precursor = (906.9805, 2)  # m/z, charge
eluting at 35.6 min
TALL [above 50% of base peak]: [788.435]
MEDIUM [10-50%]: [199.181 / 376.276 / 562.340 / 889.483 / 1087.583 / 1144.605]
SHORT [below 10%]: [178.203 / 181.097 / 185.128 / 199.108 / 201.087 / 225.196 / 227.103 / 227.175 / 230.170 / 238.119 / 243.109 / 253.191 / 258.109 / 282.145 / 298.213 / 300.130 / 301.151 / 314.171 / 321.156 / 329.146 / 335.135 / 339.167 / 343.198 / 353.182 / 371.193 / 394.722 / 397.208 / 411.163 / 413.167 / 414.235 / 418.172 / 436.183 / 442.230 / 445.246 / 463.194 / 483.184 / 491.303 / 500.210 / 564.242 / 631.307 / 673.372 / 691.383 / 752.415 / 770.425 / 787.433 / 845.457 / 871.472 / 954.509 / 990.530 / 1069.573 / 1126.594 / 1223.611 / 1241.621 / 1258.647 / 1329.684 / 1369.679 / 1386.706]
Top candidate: IIAEGANGPTTPEADK(tmt)
Chance of being right: 99%
Modified residues: a TMT 6/10/11-plex tag on K16
Chemical formula: C75[13C]4H130N19[15N]O28
Explained intensity: 86%
Observed mass: 1811.946 Da
Residues the ladder does not order: none
Fragment matches:
m/z 788.44: y5
m/z 376.28: y1
m/z 1087.58: y8
m/z 1144.61: y9
m/z 562.34: y3
m/z 889.48: y6
m/z 199.18: a2
m/z 230.17: tag ion
m/z 227.18: b2
m/z 491.30: y2
m/z 1258.65: y10
m/z 258.11: int. AEG
m/z 990.53: y7
m/z 691.38: y4
m/z 329.15: int. AEGA
m/z 298.21: b3
m/z 1386.71: y12
m/z 201.09: int. AE
m/z 1241.62: y10-NH3
m/z 770.43: y5-H2O
m/z 371.19: int. IAEG
m/z 1126.59: y9-H2O
m/z 1069.57: y8-H2O
m/z 1329.68: y11
m/z 871.47: y6-H2O
m/z 243.11: int. GAN
m/z 314.17: int. IAE
m/z 185.13: int. IA
m/z 673.37: y4-H2O
m/z 181.10: int. PT-H2O
m/z 300.13: int. GANG
m/z 397.21: int. PTTP
m/z 199.11: int. PT
m/z 1369.68: y12-NH3
m/z 413.17: int. PEAD
m/z 227.10: int. PE

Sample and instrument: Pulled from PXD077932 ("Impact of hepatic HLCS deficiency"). The sample comes from Mus musculus. The peptides come from proteins digested with trypsin. Measured on Orbitrap Fusion Lumos (HCD).